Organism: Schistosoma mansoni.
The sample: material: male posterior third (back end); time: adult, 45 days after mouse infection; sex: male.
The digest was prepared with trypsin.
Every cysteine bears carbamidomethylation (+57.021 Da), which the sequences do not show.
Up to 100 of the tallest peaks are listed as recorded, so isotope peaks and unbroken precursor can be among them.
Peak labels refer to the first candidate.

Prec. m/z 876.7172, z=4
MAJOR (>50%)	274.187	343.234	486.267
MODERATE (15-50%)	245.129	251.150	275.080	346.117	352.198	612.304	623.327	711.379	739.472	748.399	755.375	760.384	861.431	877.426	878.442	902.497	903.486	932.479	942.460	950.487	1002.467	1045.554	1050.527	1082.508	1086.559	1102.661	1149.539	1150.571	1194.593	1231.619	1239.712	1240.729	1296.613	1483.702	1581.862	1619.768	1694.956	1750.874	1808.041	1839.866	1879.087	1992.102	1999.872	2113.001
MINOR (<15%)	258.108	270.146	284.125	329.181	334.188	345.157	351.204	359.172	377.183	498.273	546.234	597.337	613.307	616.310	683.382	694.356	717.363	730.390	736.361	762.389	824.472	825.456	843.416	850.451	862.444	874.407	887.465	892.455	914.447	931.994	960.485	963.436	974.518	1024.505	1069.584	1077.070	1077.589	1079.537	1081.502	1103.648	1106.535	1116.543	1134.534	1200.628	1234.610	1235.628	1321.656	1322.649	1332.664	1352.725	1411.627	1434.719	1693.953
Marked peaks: y10 at 1234.610 | y11 at 1321.656 | y16++ at 931.994 | y18++ at 1045.554 | b2 at 251.150 | b3 at 352.198 | b7 at 748.399 | b12 at 1200.628 | y9-H2O at 1079.537 | b3-H2O at 334.188 | b7-H2O at 730.390 | y11 isotope at 1322.649
Matches: {"IHTLPADPGIGQLTNLITLDVSHNHLEQLSEK": 0.90}
Modified residues: none
Monoisotopic mass: 3502.8420 Da
Intensity explained: 10%
Bonds covered: 8 of 31
Protein match: Putative shoc2 (A0A3Q0KLI8)
Position in protein: 230-261